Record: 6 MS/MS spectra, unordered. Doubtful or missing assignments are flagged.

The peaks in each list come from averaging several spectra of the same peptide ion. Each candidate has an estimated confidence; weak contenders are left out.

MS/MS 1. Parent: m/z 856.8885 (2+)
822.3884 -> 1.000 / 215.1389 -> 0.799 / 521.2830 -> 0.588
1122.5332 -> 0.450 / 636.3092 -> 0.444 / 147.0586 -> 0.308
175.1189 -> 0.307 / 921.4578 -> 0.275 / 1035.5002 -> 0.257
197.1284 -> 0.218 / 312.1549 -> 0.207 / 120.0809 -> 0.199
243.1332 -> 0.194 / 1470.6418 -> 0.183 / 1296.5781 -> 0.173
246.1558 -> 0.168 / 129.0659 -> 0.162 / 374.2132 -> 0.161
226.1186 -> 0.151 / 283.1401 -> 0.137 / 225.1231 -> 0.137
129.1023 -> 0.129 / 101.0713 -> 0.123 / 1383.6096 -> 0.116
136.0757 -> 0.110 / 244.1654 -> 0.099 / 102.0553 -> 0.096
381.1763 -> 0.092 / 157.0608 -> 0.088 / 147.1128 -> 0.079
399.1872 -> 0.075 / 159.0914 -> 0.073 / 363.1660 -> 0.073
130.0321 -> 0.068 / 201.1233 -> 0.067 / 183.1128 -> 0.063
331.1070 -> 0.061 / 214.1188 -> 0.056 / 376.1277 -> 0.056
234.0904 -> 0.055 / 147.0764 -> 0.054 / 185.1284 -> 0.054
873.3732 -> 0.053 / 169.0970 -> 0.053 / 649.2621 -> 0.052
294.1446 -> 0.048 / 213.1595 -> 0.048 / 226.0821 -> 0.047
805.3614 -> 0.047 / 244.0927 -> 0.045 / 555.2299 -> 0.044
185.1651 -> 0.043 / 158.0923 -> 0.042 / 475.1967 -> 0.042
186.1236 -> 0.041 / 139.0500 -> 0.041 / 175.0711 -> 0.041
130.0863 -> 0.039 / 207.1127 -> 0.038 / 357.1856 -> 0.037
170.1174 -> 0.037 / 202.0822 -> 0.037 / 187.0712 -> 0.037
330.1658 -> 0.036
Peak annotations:
m/z 175.1189: y_1 +R
m/z 246.1558: y_2 +A
m/z 374.2132: y_3 +Q
m/z 521.2830: y_4 +F
m/z 636.3092: y_5 +D
m/z 822.3884: y_6 +W
m/z 921.4578: y_7 +V
m/z 1035.5002: y_8 +N
m/z 1122.5332: y_9 +S
m/z 1296.5781: y_10 +C(pam)
m/z 1383.6096: y_11 +S
m/z 1470.6418: y_12 +S
m/z 243.1332: b_2 +EI
m/z 330.1658: b_3 +S
m/z 158.0923: y_1-NH3
m/z 357.1856: y_3-NH3
m/z 805.3614: y_6-NH3
m/z 225.1231: b_2-H2O
m/z 312.1549: b_3-H2O
m/z 399.1872: b_4-H2O
m/z 873.3732: b_8-H2O
m/z 102.0553: a_1
m/z 215.1389: a_2
m/z 147.0764: int(SS-CO)
m/z 157.0608: int(SS-H2O)
m/z 175.0711: int(SS)
m/z 183.1128: int(IS-H2O)
m/z 186.1236: int(NV-CO)
m/z 201.1233: int(IS)
m/z 202.0822: int(SN)
m/z 214.1188: int(NV)
m/z 376.1277: int(C(pam)SN)
m/z 475.1967: int(C(pam)SNV)
m/z 101.0713: Q immonium
m/z 120.0809: F immonium
m/z 159.0914: W immonium
Top candidate: EISSC(pam)SNVWDFQAR (99%)
Modified residues: propionamide on C5; Formula: C73H109N21O25S; Theoretical neutral mass: 1711.7624 Da; Protein: Serine--tRNA ligase (serS, P0A8L1); Position in protein: 355-368; Residues whose order the peaks leave open: E1-I2

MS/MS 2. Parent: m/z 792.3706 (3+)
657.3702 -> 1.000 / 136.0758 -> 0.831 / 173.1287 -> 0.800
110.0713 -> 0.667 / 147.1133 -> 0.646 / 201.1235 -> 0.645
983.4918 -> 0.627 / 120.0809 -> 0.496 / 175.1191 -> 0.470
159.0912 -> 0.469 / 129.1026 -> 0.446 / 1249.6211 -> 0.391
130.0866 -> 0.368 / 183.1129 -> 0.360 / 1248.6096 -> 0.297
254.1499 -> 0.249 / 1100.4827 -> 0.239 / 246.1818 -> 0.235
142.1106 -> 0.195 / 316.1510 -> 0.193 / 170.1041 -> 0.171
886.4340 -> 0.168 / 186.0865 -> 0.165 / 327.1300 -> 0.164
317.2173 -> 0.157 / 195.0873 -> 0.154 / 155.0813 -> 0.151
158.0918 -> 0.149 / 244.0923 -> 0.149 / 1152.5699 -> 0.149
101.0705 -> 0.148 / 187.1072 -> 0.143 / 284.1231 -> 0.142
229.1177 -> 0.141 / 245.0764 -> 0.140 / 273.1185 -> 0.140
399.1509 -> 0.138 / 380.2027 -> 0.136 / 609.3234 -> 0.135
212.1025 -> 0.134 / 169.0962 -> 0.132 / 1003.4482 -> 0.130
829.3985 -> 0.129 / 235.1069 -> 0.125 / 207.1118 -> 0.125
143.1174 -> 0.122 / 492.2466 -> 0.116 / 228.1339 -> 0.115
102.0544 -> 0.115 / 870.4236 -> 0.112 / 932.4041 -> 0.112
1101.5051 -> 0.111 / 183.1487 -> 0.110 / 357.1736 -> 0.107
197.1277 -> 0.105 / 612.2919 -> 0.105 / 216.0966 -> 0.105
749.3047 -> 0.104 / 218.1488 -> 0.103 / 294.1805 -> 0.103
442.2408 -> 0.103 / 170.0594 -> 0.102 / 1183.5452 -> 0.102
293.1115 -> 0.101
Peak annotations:
m/z 147.1133: y_1 +K
m/z 246.1818: y_2 +V
m/z 317.2173: y_3 +A
m/z 609.3234: y_5 +YE
m/z 1248.6096: y_12
m/z 201.1235: b_2 +LS
m/z 129.1026: y_1-H2O
m/z 130.0866: y_1-NH3
m/z 183.1129: b_2-H2O
m/z 254.1499: b_3-H2O
m/z 173.1287: a_2
m/z 244.0923: int(DAG)
m/z 284.1231: int(PGE)
m/z 357.1736: int(DAGL)
m/z 399.1509: int(PGED)
m/z 102.0544: E immonium
m/z 110.0713: H immonium
m/z 136.0758: Y immonium
m/z 159.0912: W immonium
m/z 1249.6211: y_12 isotope
Top candidate: LSAN(deam)WM(ox)AAAGHPGEDAGLYEAVK (70%) / LSAN(deam)W(ox)MAAAGHPGEDAGLYEAVK (15%)
Protein: Phosphoribosylformylglycinamidine synthase (purL, P15254); Position in protein: 736-758

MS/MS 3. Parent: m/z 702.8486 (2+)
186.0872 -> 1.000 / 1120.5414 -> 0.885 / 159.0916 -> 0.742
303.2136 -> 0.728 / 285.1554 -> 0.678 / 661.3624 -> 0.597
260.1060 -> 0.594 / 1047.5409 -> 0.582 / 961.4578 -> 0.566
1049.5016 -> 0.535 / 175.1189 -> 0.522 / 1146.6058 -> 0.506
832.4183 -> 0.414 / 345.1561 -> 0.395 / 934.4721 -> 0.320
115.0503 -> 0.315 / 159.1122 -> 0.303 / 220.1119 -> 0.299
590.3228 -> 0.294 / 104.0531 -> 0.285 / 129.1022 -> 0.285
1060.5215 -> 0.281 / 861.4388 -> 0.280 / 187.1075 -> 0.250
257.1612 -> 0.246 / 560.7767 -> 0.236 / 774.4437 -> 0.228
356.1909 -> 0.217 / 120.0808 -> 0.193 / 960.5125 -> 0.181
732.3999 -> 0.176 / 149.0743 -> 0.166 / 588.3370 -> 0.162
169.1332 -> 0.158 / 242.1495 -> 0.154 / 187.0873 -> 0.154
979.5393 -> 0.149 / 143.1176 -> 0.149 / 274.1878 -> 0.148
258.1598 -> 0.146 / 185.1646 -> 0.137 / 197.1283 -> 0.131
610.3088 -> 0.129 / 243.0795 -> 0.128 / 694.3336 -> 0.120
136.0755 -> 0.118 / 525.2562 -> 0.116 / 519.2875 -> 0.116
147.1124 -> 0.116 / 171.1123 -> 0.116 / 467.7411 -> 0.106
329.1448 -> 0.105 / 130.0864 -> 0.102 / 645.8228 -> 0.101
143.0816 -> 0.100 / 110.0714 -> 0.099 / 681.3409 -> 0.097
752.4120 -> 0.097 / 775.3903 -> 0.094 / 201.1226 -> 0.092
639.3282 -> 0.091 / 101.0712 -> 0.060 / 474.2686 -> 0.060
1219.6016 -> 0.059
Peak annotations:
m/z 175.1189: y_1 +R
m/z 303.2136: y_2 +K
m/z 519.2875: y_4 +TD
m/z 590.3228: y_5 +A
m/z 661.3624: y_6 +A
m/z 774.4437: y_7 +L
m/z 934.4721: y_8 +C(cam)
m/z 467.7411: y_8^2+
m/z 1049.5016: y_9 +D
m/z 525.2562: y_9^2+
m/z 1120.5414: y_10 +A
m/z 560.7767: y_10^2+
m/z 1219.6016: y_11 +V
m/z 610.3088: y_11^2+
m/z 645.8228: y_12^2+ +A
m/z 115.0503: b_1 +(carb)-A
m/z 186.0872: b_2 +A
m/z 285.1554: b_3 +V
m/z 356.1909: b_4 +A
m/z 257.1612: a_3
m/z 694.3336: parent-NH3^2+
m/z 143.0816: int(AA)
m/z 143.1176: int(AV-CO)
m/z 171.1123: int(AV)
m/z 242.1495: int(AVA)
m/z 345.1561: int(C(cam)LA)
m/z 187.0873: b_2 isotope
Top candidate: (carb)-AAVADC(cam)LAATDKR (99%)
Modified residues: carbamylation on the N-terminus and carbamidomethylation on C6; Formula: C56H97N19O21S; Theoretical neutral mass: 1403.6827 Da; Protein: UDP-N-acetyl-D-mannosamine dehydrogenase (wecC, P27829); Position in protein: 305-317; Residues whose order the peaks leave open: T10-D11

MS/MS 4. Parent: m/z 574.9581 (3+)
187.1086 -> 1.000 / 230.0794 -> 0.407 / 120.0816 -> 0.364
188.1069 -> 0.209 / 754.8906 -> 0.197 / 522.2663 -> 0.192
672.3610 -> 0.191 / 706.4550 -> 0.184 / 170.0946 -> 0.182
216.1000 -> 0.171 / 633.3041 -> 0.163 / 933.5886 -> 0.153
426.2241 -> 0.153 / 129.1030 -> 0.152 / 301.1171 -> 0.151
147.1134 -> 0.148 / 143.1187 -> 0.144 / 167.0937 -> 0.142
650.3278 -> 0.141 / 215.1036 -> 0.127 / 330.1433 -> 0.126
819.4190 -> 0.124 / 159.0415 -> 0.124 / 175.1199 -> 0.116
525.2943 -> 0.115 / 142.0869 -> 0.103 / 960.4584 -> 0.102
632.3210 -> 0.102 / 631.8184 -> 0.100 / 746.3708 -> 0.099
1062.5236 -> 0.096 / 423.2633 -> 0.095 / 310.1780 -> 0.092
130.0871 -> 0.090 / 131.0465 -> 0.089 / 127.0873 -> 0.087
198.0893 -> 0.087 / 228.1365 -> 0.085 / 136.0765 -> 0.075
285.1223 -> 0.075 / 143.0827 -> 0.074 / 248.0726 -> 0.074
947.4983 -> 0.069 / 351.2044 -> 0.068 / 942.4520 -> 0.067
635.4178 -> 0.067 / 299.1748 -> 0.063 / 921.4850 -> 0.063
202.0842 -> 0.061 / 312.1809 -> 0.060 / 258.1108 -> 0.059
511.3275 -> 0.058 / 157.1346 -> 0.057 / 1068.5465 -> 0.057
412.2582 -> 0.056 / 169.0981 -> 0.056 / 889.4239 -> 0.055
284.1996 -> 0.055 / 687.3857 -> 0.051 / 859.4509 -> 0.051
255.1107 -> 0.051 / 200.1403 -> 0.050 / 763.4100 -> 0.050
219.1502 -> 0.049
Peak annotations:
m/z 147.1134: y_1 +K
m/z 351.2044: y_3 +GF
m/z 522.2663: y_5 +GN
m/z 650.3278: y_6 +Q
m/z 763.4100: y_7 +I
m/z 921.4850: y_9 +SA
m/z 1068.5465: y_10 +F
m/z 631.8184: y_11^2+ +H(cam)
m/z 754.8906: y_13^2+ +FV
m/z 215.1036: b_2 +DV
m/z 889.4239: b_7
m/z 960.4584: b_8 +A
m/z 129.1030: y_1-H2O
m/z 130.0871: y_1-NH3
m/z 633.3041: y_6-NH3
m/z 942.4520: b_8-H2O
m/z 187.1086: a_2
m/z 299.1748: int(IQG)
m/z 120.0816: F immonium
m/z 632.3210: y_11^2+ isotope
Top candidate: DVFVH(cam)FSAIQGNGFK (99%)
Modified residues: carbamidomethylation on H5; Formula: C80H115N21O22; Theoretical neutral mass: 1721.8526 Da; Protein: Cold shock-like protein CspC (cspC, P0A9Y6); Position in protein: 28-42; Residues whose order the peaks leave open: D1-V2, F3-V4, G11-N12, G13-F14

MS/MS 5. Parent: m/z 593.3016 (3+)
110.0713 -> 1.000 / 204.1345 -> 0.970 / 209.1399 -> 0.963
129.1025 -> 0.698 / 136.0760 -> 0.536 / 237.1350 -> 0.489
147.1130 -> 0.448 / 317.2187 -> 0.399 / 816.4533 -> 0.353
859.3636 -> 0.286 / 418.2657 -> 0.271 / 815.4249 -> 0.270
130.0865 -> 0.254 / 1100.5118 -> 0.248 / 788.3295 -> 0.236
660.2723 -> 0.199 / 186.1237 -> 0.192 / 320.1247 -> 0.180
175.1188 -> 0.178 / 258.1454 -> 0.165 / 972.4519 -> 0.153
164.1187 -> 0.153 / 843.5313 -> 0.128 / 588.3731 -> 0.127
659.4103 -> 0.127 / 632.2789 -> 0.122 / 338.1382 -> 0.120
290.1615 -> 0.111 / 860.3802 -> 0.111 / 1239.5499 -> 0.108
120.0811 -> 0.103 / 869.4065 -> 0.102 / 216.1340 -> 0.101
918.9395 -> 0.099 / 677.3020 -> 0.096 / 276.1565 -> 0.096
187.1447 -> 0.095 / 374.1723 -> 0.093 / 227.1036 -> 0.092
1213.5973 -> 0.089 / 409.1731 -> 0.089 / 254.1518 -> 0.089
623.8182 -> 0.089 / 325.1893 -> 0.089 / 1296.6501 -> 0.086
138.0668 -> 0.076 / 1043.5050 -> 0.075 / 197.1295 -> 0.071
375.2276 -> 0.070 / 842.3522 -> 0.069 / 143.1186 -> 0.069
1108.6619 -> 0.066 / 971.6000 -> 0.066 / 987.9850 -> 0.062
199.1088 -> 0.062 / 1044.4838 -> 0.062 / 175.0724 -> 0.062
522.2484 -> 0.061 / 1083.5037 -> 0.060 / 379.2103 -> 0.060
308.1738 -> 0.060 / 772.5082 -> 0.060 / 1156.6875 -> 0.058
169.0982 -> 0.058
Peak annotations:
m/z 147.1130: y_1 +K
m/z 204.1345: y_2 +G
m/z 317.2187: y_3 +L
m/z 418.2657: y_4 +T
m/z 588.3731: y_6 +GL
m/z 659.4103: y_7 +A
m/z 843.5313: y_9 +AL
m/z 129.1025: y_1-H2O
m/z 130.0865: y_1-NH3
m/z 186.1237: y_2-H2O
m/z 1296.6501: b_13-CH4SO
m/z 320.1247: int(SSY-H2O)
m/z 338.1382: int(SSY)
m/z 409.1731: int(SSYA)
m/z 110.0713: H immonium
m/z 136.0760: Y immonium
Top candidate: M(ox)SSYANHQALAGLTLGK (98%)
Modified residues: oxidation on M1; Formula: C76H124N22O25S; Theoretical neutral mass: 1776.8829 Da; Protein: NADPH-dependent 7-cyano-7-deazaguanine reductase (queF, Q46920); Position in protein: 1-17; Residues whose order the peaks leave open: M1-Q8, A9-L10, G12-L13

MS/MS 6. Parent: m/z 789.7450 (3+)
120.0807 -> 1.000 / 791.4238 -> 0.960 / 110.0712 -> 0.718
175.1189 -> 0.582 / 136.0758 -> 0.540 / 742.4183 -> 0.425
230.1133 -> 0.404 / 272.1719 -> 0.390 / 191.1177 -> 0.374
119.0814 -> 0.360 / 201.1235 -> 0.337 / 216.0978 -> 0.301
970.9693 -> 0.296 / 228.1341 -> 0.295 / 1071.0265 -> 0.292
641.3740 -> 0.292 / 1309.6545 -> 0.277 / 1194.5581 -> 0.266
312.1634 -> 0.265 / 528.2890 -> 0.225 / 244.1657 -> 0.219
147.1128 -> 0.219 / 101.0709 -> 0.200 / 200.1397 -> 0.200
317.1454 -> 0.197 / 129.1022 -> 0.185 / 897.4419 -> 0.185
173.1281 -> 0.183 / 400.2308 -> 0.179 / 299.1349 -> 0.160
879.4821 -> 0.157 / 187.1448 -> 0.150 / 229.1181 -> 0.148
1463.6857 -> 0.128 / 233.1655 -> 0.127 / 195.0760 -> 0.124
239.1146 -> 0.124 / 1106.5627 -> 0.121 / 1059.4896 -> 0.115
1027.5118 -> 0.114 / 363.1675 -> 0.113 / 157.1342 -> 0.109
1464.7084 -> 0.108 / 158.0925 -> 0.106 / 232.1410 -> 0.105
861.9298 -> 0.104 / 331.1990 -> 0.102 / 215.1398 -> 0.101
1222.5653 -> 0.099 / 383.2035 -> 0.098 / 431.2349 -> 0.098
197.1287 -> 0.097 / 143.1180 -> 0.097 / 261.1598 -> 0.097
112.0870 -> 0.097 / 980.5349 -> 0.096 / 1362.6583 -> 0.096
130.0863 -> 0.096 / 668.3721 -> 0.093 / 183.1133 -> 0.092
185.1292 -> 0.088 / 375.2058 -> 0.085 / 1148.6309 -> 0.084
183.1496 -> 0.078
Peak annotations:
m/z 175.1189: y_1 +R
m/z 232.1410: y_2 +G
m/z 400.2308: y_4 +AP
m/z 528.2890: y_5 +Q
m/z 641.3740: y_6 +I
m/z 742.4183: y_7 +T
m/z 230.1133: b_2 +TQ
m/z 317.1454: b_3 +S
m/z 158.0925: y_1-NH3
m/z 312.1634: y_3-NH3
m/z 383.2035: y_4-NH3
m/z 299.1349: b_3-H2O
m/z 101.0709: Q immonium
m/z 112.0870: R-NH3 immonium
m/z 120.0807: F immonium
m/z 136.0758: Y immonium
Top candidate: TQSLFANAFGYPATRTIQAPGR (90%)
Modified residues: none; Formula: C106H163N31O31; Theoretical neutral mass: 2366.2131 Da; Residues whose order the peaks leave open: T1-Q2, L4-R15, A19-P20

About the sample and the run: The sample is from Escherichia coli. Fragmentation type: HCD.